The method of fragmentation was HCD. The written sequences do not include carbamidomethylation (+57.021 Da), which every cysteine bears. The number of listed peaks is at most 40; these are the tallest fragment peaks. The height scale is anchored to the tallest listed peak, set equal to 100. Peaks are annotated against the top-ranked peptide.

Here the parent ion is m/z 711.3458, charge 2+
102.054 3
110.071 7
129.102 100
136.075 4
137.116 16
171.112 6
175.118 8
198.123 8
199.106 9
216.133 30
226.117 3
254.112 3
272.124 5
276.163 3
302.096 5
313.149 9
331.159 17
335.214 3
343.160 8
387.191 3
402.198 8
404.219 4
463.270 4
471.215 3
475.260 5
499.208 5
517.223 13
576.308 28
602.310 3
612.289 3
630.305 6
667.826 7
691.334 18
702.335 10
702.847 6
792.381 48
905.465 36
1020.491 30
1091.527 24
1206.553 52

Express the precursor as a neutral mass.
By the relation M = (m/z − 1.00728) × 2, M is 1420.677 Da.

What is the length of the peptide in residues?
The peptide has 13 residues.

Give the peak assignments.
175.118 is y1, 276.163 is y2, 404.219 is y3, 475.260 is y4, 576.308 is y5, 691.334 is y6, 792.381 is y7, 905.465 is y8, 1020.491 is y9, 1091.527 is y10, 1206.553 is y11, 667.826 is y12^2, 216.133 is b2, 331.159 is b3, 402.198 is b4, 517.223 is b5, 630.305 is b6, 198.123 is b2-H2O, 199.106 is b2-NH3, 313.149 is b3-H2O, 499.208 is b5-H2O, 602.310 is a6, 702.335 is p-H2O^2, 302.096 is int(DAD)

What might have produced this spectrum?
SKDADLTDTAQTR
Certainty: 99%
Runners-up: none

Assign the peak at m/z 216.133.
The m/z 216.133 peak is b2, meaning the first 2 residues (SK), charge 1+.

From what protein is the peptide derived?
GDP-L-fucose synthase (GFUS, Q13630), residues 43 to 55.

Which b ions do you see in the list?
b2, b3, b4, b5 and b6.